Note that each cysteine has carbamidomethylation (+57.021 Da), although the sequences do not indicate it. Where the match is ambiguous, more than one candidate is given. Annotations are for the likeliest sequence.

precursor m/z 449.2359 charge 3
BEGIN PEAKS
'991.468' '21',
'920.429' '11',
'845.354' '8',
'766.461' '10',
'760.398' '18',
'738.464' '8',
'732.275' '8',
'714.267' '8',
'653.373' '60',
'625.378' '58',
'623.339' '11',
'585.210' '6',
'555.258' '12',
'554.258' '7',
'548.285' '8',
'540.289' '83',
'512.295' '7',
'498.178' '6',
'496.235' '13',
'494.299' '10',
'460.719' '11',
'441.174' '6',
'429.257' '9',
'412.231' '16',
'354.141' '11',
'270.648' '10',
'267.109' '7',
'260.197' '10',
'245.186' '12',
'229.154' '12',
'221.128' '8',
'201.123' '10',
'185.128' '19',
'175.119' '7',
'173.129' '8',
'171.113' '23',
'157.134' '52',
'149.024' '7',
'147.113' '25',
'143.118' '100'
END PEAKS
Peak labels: 143.12 [a2]; 147.11 [y1]; 171.11 [b2]; 260.20 [y2]; 354.14 [internal HES]; 460.72 [y7 2+]; 494.30 [y4]; 496.24 [y8 2+]; 498.18 [internal ACHE]; 623.34 [y5]; 760.40 [y6]; 920.43 [y7]; 991.47 [y8]
Peptide: GLAIACHESFLK
Confidence: confident
Formula: C60H96N16O17S | Precursor mass error: -0.1 ppm | Matched intensity: 37% | Measured neutral mass: 1344.686 Da | Order not shown by the fragments: G1-L2, A3-I4, S9-F10

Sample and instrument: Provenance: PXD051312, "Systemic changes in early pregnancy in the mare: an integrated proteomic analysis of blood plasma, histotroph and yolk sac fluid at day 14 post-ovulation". Taxon: Equus caballus. The protein sample was treated with trypsin for digestion. Method used for fragmentation: HCD.